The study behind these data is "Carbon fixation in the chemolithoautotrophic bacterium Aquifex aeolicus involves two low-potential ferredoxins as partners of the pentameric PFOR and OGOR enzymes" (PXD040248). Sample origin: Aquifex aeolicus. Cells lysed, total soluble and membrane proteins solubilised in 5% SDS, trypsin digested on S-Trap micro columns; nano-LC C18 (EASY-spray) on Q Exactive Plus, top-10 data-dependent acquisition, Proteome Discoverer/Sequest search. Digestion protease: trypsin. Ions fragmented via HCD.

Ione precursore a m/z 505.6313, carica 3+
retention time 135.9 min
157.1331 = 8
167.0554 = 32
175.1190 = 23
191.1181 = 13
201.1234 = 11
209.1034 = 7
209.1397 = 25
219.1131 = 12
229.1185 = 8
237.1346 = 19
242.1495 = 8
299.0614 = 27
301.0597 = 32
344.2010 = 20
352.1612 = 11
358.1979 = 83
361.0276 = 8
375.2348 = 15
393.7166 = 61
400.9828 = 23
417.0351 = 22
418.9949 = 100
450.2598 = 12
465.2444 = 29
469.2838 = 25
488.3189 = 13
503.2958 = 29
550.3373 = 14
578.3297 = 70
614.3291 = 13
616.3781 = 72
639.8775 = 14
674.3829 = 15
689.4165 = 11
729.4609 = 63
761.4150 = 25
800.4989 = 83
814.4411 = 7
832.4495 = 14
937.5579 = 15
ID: HVDLLHAILQSIR (99%)
Calculated mass: 1513.8729 Da
Mass error: -0.5 ppm
Explained intensity: 65%
Cleavages seen: 11 of 12
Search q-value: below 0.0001
Organism: Aquifex aeolicus
Residues the ladder does not order: S11-I12
Peak identities:
175.1190: y1
201.1234: internal SI
209.1034: internal HA
209.1397: a2
229.1185: internal DL
237.1346: b2
242.1495: internal LQ
352.1612: b3
358.1979: b6^2+
375.2348: y3
393.7166: b7^2+
450.2598: b8^2+
465.2444: b4
469.2838: y8^2+
503.2958: y4
550.3373: a5
578.3297: b5
616.3781: y5
639.8775: y11^2+
689.4165: y12^2+
729.4609: y6
800.4989: y7
937.5579: y8